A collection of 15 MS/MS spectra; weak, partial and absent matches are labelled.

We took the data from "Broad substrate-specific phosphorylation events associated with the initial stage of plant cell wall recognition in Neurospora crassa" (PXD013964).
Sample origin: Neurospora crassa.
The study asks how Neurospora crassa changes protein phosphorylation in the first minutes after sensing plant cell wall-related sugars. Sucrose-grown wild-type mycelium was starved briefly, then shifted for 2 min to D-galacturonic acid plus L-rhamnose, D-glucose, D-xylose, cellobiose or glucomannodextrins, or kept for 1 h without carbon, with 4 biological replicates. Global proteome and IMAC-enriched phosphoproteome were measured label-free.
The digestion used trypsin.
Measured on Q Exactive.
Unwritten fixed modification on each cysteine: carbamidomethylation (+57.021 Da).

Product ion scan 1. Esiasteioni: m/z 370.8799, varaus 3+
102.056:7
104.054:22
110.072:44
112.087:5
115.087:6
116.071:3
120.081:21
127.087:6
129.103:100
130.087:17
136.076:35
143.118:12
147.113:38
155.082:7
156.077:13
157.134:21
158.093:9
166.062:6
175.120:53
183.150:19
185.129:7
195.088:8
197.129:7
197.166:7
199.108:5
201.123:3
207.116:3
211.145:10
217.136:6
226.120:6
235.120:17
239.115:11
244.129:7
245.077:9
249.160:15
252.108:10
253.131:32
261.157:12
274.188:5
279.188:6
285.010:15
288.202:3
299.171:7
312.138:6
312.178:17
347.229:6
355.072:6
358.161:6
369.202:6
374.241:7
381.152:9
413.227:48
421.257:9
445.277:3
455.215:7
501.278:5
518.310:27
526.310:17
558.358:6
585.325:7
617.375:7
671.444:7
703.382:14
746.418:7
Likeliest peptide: KVDELITHR
How sure: 98%
Peak identities:
175.120	y1
413.227	y3
110.072	imm(H)
526.310	y4
312.178	y2
211.145	b2-NH3
158.093	y1-NH3
102.056	imm(E)
455.215	b4-NH3
585.325	b5
358.161	internal DEL
112.087	imm(R-NH3)
207.116	y3 2+

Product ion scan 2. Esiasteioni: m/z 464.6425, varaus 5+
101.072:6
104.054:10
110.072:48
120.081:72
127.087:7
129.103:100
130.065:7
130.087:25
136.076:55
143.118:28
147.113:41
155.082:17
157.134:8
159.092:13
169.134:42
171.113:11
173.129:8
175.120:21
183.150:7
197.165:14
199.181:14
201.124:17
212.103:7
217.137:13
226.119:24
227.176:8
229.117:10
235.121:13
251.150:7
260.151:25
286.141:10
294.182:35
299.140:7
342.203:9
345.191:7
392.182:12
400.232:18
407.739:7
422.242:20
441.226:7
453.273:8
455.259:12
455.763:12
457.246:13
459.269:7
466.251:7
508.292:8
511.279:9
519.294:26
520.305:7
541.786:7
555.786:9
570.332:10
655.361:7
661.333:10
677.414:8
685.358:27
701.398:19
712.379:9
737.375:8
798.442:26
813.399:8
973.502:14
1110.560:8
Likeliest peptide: RPWAPEVHHPNYTTLPGAFK via the M+1 peak
How sure: 90%
Peak identities:
129.103	y1-H2O
120.081	imm(F)
136.076	imm(Y)
110.072	imm(H)
147.113	y1
294.182	y2
519.294	y5
130.087	y1-NH3
260.151	y5 2+
226.119	internal PGA
422.242	y4
973.502	b8
159.092	imm(W)
661.333	b11 2+
511.279	b4
555.786	b9 2+
1110.560	b9
737.375	b6
441.226	b11 3+

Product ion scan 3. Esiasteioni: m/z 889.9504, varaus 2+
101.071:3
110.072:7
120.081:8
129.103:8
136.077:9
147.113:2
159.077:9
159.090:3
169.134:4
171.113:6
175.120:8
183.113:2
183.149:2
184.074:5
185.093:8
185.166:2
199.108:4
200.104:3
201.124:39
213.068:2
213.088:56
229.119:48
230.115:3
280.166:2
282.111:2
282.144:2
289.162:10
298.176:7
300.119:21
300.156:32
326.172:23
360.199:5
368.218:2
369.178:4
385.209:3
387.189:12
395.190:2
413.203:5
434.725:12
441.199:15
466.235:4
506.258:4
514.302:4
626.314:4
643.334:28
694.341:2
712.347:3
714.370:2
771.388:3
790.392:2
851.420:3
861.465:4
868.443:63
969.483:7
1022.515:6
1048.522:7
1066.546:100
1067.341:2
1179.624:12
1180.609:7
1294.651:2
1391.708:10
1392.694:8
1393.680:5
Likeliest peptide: DLASPDLPTPGAPWAGGR via the M+1 peak
How sure: 99%
Peak identities:
1066.546	y11
868.443	y9
213.088	internal PD
229.119	b2
201.124	a2
300.156	b3
643.334	y6
326.172	internal PDL
300.119	internal SPD
1179.624	y12
387.189	b4
434.725	y9 2+
1391.708	y14
289.162	y3
159.077	internal AS
185.093	internal SP
175.120	y1
969.483	y10
1048.522	y11-H2O
171.113	internal PT-CO
360.199	y4
413.203	internal SPDL
199.108	internal PT
369.178	b4-H2O
466.235	b5-H2O
626.314	y6-NH3
771.388	y8
159.090	imm(W)
712.347	b7
851.420	y9-NH3
714.370	y7
694.341	b7-H2O
282.144	b3-H2O
1294.651	y13
282.111	internal SPD-H2O

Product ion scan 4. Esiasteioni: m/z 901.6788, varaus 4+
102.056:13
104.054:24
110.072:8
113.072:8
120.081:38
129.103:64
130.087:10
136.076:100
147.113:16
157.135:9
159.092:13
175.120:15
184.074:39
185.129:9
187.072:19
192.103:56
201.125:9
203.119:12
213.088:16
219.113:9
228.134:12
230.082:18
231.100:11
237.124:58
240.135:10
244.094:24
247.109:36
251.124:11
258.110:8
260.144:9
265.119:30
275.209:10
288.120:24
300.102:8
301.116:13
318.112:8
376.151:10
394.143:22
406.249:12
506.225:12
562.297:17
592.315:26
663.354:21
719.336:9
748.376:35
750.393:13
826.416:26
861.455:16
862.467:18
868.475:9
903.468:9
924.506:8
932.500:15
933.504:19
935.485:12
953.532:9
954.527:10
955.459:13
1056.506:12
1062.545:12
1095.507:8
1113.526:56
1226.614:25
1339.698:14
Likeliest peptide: YTEGMSSSTSVAIN(deam)FAEKEMVILGTEYAGEMKK via the M+1 peak
How sure: 55%
Not ruled out: YTEGMSSSTSVAINFAEKEMVILGTEYAGEMKK via the M+2 peak (confidence 35%)
Deamidation and a 13C precursor both add about 1 Da.
Peak identities for the leading candidate:
136.076	imm(Y)
129.103	y1-H2O
237.124	a2
1113.526	y10
120.081	imm(F)
247.109	b2-H2O
265.119	b2
826.416	y7
592.315	y5
1226.614	y11
288.120	internal TEG
104.054	imm(M)
663.354	y6
187.072	internal EG
213.088	internal TE-H2O
147.113	y1
1339.698	y12
102.056	imm(E)
955.459	y8
406.249	y3
1056.506	y9
231.100	internal TE
130.087	y1-NH3
376.151	b3-H2O
275.209	y2
260.144	internal MK
219.113	internal FA
185.129	internal AI
157.135	internal AI-CO
300.102	internal EGM-H2O
318.112	internal EGM
258.110	internal AGE

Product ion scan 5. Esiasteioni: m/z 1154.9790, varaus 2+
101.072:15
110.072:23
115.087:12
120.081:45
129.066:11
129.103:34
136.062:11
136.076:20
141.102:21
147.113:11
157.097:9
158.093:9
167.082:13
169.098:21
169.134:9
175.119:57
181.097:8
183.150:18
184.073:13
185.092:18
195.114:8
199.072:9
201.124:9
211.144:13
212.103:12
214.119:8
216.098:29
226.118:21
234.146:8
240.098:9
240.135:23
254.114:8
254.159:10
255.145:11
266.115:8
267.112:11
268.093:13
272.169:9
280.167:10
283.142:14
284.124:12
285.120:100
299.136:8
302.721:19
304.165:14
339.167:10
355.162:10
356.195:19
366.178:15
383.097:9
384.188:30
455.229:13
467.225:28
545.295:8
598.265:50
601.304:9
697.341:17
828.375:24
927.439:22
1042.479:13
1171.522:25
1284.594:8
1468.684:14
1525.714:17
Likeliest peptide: TNS(ph)VADDGPSIEDVMVMYER via the M+1 peak
How sure: 99%
Peak identities:
285.120	b3-H3PO4
175.119	y1
598.265	y4
384.188	b4-H3PO4
216.098	b2
467.225	y3
1171.522	y9
828.375	y6
927.439	y7
136.076	imm(Y)
185.092	internal PS
1525.714	y13
697.341	y5
1468.684	y12
304.165	y2
455.229	b5-H3PO4
167.082	internal PS-H2O
1042.479	y8
199.072	b2-NH3
158.093	y1-NH3
383.097	b3
157.097	internal PS-CO
201.124	internal SI
1284.594	y10

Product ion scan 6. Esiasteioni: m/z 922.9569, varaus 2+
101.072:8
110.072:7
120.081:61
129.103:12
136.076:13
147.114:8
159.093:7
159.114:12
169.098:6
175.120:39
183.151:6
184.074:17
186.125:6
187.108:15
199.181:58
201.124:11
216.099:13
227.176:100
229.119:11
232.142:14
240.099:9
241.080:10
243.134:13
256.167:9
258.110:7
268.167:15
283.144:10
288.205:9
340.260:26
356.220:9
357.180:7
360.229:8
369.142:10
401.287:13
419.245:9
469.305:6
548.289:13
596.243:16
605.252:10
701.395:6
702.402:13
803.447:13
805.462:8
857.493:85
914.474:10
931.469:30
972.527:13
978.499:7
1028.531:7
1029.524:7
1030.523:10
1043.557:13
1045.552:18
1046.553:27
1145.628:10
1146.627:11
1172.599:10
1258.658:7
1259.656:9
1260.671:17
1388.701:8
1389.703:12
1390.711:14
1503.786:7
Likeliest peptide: VSVEEQEADPLVEIMR via the M+1 peak
How sure: 95%
Peak identities:
857.493	y7
175.120	y1
268.167	b3-H2O
187.108	b2
548.289	y4
972.527	y8
1043.557	y9
159.114	a2
1172.599	y10
419.245	y3
101.072	imm(Q)
169.098	b2-H2O

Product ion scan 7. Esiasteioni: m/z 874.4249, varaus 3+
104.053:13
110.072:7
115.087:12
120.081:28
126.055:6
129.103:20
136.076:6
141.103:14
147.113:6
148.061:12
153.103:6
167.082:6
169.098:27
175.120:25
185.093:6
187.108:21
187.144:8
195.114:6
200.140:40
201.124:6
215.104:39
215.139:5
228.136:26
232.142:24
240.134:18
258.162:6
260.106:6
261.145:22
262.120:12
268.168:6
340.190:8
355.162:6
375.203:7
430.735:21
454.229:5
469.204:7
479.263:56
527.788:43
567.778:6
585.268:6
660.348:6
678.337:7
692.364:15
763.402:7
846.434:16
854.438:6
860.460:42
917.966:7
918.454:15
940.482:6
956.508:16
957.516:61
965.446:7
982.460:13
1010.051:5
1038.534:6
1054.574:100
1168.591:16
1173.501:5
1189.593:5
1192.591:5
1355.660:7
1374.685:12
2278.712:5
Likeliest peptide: EKGAPAAGGDAGPLEMN(deam)PPPAFIQER
How sure: 75%
Not ruled out: EKGAPAAGGDAGPLEMNPPPAFIQER via the M+1 peak (confidence 15%)
Deamidation and a 13C precursor both add about 1 Da.
Peak identities for the leading candidate:
1054.574	y9
957.516	y8
479.263	y8 2+
527.788	y9 2+
860.460	y7
120.081	imm(F)
169.098	internal AP
175.120	y1
430.735	y7 2+
240.134	b2-H2O
692.364	y5
141.103	internal AP-CO
104.053	imm(M)
982.460	b12
469.204	internal PAAGGD
763.402	y6
965.446	b21 2+
195.114	internal PP
185.093	b4-NH3 2+
268.168	internal GPL
940.482	y8-NH3
1192.591	b14

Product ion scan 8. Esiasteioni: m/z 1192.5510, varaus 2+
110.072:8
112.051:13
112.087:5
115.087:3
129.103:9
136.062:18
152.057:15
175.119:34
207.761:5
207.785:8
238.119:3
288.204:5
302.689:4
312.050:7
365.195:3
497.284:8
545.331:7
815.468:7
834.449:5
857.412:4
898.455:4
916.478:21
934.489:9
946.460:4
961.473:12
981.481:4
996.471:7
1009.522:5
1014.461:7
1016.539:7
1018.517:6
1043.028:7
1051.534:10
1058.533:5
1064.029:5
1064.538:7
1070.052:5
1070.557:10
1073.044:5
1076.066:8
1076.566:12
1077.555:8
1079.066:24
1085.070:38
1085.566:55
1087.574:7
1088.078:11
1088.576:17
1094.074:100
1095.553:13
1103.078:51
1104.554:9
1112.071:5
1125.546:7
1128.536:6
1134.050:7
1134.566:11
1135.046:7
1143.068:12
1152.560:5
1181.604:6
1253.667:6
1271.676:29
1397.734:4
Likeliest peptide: LGHGS(ph)SLRGS(ph)PSASNGAGQTLLR via the M+1 peak
How sure: 45%
Not ruled out: LGHGSS(ph)LRGS(ph)PSASNGAGQTLLR via the M+1 peak (confidence 35%); anything else (confidence 20%)
The fragments leave the site open.
Peak identities for the leading candidate:
175.119	y1
1271.676	y13
1088.576	y11 M+1
1143.068	precursor-H3PO4 2+
1070.557	y11-NH3
110.072	imm(H)
1014.461	b10-H3PO4
815.468	y8
1087.574	y11
1016.539	y10
1253.667	y13-H2O
112.087	imm(R-NH3)
288.204	y2
1397.734	y15-H3PO4
365.195	b4

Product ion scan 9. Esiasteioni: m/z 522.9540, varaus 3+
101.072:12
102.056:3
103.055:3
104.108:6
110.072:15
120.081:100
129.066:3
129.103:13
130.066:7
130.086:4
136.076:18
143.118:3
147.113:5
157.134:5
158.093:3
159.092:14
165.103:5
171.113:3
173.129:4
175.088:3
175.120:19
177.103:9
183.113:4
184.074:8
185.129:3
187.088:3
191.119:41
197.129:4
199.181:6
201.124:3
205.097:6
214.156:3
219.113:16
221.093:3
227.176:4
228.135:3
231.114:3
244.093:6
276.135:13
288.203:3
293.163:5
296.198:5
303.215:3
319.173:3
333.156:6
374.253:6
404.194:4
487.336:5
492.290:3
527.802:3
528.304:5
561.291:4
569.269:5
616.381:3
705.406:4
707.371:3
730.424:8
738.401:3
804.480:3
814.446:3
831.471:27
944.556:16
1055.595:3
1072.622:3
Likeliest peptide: AFAGFQITNELAKR via the M+1 peak
How sure: 99%
Peak identities:
120.081	imm(F)
191.119	a2
831.471	y7
175.120	y1
219.113	b2
944.556	y8
276.135	internal FQ
101.072	imm(Q)
177.103	internal GF-CO
730.424	y6
333.156	internal GFQ
244.093	internal NE
374.253	y3
205.097	internal GF
528.304	y9-H2O 2+ M+1
487.336	y4
157.134	internal LA-CO
404.194	internal AGFQ
616.381	y5
158.093	y1-NH3
1072.622	y9
185.129	internal LA
129.066	internal AG
1055.595	y9-NH3
814.446	y7-NH3
102.056	imm(E)
527.802	y9-H2O 2+
303.215	y2

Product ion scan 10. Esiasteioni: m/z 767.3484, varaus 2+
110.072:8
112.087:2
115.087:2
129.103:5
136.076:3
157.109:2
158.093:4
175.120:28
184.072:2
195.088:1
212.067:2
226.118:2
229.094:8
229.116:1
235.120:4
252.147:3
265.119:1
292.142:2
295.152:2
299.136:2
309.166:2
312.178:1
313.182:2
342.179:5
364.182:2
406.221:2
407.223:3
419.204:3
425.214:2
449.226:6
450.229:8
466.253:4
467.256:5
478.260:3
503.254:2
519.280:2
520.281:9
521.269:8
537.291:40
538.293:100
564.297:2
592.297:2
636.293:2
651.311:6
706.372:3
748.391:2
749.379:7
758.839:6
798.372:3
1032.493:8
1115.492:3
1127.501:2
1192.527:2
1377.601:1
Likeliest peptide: NNLCPHFPEYSR
How sure: 99%
Peak identities:
175.120	y1
110.072	imm(H)
229.094	b2
1032.493	y8
651.311	y5
758.839	precursor-NH3 2+
342.179	b3
158.093	y1-NH3
798.372	y6
136.076	imm(Y)
425.214	y3
112.087	imm(R-NH3)
1192.527	y9
212.067	b2-NH3
157.109	y1-H2O

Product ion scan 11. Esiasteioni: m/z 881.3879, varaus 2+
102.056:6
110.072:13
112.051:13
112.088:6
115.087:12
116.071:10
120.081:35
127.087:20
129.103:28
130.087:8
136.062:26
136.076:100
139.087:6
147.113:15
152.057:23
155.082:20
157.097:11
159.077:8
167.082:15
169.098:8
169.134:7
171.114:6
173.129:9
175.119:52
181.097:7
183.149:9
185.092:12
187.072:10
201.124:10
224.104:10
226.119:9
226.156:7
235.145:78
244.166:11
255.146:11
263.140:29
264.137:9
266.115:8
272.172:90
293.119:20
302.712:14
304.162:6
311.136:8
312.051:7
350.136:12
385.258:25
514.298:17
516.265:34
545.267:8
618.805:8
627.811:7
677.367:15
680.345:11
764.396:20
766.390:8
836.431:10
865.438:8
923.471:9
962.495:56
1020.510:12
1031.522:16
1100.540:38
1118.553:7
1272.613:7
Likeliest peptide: VYEGPSS(ph)PTSYEIPR
How sure: 98%
Peak identities:
136.076	imm(Y)
272.172	y2
235.145	a2
962.495	y8
175.119	y1
516.265	y9-H3PO4 2+
263.140	b2
385.258	y3
764.396	y6
127.087	internal GP-CO
155.082	internal GP
514.298	y4
1031.522	y9-H3PO4
677.367	y5
167.082	internal PS-H2O
185.092	internal PS
350.136	internal YEG
255.146	y2-NH3
157.097	internal PS-CO
187.072	internal EG
159.077	internal EG-CO
865.438	y7
1272.613	y12-H3PO4
1118.553	y10-H3PO4
112.088	imm(R-NH3)
102.056	imm(E)

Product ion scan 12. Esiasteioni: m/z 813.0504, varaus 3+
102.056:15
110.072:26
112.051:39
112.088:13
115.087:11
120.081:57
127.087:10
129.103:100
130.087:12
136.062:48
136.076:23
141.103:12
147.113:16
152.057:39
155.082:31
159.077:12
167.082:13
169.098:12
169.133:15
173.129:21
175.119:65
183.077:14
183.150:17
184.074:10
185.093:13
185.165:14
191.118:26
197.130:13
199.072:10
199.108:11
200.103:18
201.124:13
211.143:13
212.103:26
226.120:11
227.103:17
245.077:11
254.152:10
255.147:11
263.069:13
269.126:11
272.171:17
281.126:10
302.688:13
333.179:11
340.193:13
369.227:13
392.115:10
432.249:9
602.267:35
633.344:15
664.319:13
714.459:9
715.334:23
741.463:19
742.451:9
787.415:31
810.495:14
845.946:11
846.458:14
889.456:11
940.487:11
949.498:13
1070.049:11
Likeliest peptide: M(ox)DEPVRSIEGT(ph)TGPEPVLVGEK via the M+1 peak
How sure: 30%
Not ruled out: M(ox)DEPVRS(ph)IEGTTGPEPVLVGEK via the M+1 peak (confidence 15%); M(ox)DEPVRSIEGTT(ph)GPEPVLVGEK via the M+1 peak (confidence 15%); anything else (confidence 40%)
The fragments leave the site open.
Peak identities for the leading candidate:
129.103	y1-H2O
741.463	y7
147.113	y1
102.056	imm(E)
633.344	y13-H3PO4 2+
112.088	imm(R-NH3)
263.069	b2
130.087	y1-NH3
333.179	y3
199.072	b2-CH4SO
392.115	b3
432.249	y4

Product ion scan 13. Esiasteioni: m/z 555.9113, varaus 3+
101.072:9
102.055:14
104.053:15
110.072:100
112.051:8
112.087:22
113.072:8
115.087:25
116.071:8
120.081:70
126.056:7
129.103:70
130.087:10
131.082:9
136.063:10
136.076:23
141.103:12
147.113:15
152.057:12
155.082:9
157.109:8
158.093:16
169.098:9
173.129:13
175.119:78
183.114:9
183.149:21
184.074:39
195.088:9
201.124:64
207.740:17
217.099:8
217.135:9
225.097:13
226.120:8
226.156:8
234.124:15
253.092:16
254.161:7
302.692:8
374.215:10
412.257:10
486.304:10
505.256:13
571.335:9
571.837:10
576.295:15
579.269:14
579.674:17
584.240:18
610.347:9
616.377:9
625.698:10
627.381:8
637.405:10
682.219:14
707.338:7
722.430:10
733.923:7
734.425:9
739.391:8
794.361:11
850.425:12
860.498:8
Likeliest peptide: RQS(ph)DDPFENALHR via the M+1 peak
How sure: 55%
Not ruled out: anything else (confidence 45%)
Peak identities:
110.072	imm(H)
175.119	y1
120.081	imm(F)
112.087	imm(R-NH3)
584.240	b5-H3PO4
158.093	y1-NH3
102.055	imm(E)
682.219	b5
101.072	imm(Q)
610.347	y5
739.391	y6
157.109	y1-H2O

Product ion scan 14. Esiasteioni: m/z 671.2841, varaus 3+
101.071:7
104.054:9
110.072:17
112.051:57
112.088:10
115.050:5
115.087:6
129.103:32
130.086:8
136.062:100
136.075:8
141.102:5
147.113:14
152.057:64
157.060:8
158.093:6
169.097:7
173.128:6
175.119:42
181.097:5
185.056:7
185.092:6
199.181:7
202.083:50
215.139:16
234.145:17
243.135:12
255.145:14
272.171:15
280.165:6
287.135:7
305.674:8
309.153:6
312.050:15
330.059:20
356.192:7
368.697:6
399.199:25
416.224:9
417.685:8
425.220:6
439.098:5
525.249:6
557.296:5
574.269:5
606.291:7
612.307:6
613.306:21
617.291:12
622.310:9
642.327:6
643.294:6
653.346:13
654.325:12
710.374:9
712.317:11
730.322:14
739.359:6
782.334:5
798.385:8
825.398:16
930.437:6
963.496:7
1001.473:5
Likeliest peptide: SNVS(ph)GMTNSEVDGNGHAVR via the M+1 peak
How sure: 50%
Not ruled out: SNVSGMTNS(ph)EVDGNGHAVR via the M+1 peak (confidence 25%); SNVSGMT(ph)NSEVDGNGHAVR via the M+1 peak (confidence 10%); anything else (confidence 15%)
The fragments leave the site open.
Peak identities for the leading candidate:
202.083	b2
175.119	y1
110.072	imm(H)
825.398	y8
653.346	y6
112.088	imm(R-NH3)
104.054	imm(M)
710.374	y7
185.056	b2-NH3
158.093	y1-NH3

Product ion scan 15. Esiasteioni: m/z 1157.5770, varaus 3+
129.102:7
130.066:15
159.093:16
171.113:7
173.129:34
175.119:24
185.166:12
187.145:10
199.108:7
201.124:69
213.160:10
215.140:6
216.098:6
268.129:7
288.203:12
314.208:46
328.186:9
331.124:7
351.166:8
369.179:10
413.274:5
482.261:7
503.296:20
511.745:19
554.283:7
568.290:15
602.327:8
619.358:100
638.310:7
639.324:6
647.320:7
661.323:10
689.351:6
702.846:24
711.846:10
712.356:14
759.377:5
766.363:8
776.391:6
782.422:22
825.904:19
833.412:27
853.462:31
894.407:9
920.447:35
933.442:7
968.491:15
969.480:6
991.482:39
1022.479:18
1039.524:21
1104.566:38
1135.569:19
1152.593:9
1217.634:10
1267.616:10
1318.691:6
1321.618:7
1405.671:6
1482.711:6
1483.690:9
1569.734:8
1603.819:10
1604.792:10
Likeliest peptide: LGTYHGHQGAIWTIDVDPTSTILASGSADNTIR via the M+3 peak
How sure: 99%
Peak identities:
991.482	y10
1104.566	y11
920.447	y9
833.412	y8
175.119	y1
702.846	b13-H2O 2+
503.296	y4
1135.569	b11
511.745	b10 2+
825.904	b15 2+
1022.479	b10
159.093	imm(W)
568.290	b11 2+
288.203	y2
1603.819	y16
187.145	internal TI-CO
711.846	b13 2+
661.323	b12 2+
1217.634	y12
328.186	internal IDV
894.407	b8
766.363	b7
199.108	internal PT
933.442	b9-H2O
171.113	b2
1321.618	b12
554.283	b5-H2O
331.124	internal DNT
215.140	internal TI
1405.671	b13-NH3
689.351	y6
1318.691	y13
216.098	internal NT
776.391	y7
759.377	y7-NH3